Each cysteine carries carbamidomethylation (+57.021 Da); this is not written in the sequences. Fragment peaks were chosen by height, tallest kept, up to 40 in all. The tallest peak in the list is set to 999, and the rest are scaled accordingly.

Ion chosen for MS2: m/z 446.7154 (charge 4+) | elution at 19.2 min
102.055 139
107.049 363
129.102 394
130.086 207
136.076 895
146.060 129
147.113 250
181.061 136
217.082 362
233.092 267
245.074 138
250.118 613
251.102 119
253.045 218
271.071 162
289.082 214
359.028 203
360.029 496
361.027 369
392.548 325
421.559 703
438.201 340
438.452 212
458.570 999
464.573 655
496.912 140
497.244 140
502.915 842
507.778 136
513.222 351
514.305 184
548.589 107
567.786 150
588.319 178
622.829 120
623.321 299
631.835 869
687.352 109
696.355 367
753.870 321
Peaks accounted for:
102.06 → Imm-E
129.10 → y1-H2O
130.09 → y1-NH3
136.08 → Imm-Y
147.11 → y1
217.08 → int(ES)
245.07 → int(DE)
250.12 → a2
392.55 → y10^3
421.56 → y11^3
464.57 → y12^3
502.92 → y13^3
507.78 → y8-NH3^2
588.32 → y10^2
622.83 → y11-H2O^2
623.32 → y11-NH3^2
631.84 → y11^2
687.35 → y12-H2O^2
696.36 → y12^2
753.87 → y13^2
Putative peptide: NYDESGSPRRTTCLK - 0.90
Monoisotopic mass: 1782.8319 Da
Mass error: +0.3 ppm
Intensity explained: 60%
Cleavages seen: 5 of 14
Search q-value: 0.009
Stretches of unproven order: N1-Y2, G6-L14

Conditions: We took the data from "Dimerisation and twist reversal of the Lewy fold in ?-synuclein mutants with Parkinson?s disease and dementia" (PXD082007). Organism of origin: Homo sapiens. The sample: material: brain; extract: sarkosyl-insoluble fraction; method: label-free LC-MS/MS, Q Exactive Plus. The peptides result from digestion with trypsin. Acquired with HCD fragmentation.